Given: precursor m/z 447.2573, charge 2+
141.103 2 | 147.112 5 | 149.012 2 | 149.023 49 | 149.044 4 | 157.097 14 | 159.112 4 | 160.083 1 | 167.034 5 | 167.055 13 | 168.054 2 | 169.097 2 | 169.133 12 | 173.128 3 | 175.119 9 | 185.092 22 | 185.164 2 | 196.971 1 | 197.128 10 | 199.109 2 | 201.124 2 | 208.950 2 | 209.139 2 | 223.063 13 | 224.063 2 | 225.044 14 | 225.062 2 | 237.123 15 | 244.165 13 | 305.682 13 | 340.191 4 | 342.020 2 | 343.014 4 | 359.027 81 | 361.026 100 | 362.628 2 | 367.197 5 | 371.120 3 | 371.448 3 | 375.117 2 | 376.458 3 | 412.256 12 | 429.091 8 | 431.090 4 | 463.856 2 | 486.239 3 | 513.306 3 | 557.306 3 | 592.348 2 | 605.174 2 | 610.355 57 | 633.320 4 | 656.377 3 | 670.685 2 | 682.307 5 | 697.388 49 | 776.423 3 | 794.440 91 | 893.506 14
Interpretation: VPSPTPAPK
Probability: 99%
Mods: none
Error: -2.0 ppm
Bond coverage: 7 of 8
From protein: Serine/arginine repetitive matrix protein 2 (SRRM2, Q9UQ35)
Protein positions: 2579-2587
Species: Homo sapiens
Observed mass: 892.500 Da
Fragment assignments:
- 147.112: y1
- 169.133: a2
- 197.128: b2
- 244.165: y2
- 305.682: y6++
- 340.191: y7-H2O++
- 367.197: int PTPA
- 412.256: y4
- 513.306: y5
- 592.348: y6-H2O
- 610.355: y6
- 697.388: y7
- 776.423: y8-H2O
- 794.440: y8
- 893.506: parent

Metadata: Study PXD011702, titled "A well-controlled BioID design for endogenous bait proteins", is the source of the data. Sample: Homo sapiens. Experimental condition: strain: HCT116; material: cells; treatment: doxorubicin and biotin; dose: doxorubicin 1 µM; biotin 50 µM; time: 24 h; medium: McCoy's 5A with dialyzed FBS; extract: streptavidin enrichment of biotinylated proteins. For digestion, trypsin was used. Instrument | Q Exactive. Fragment peaks have been charge-reduced to 1+ wherever their charge could be determined.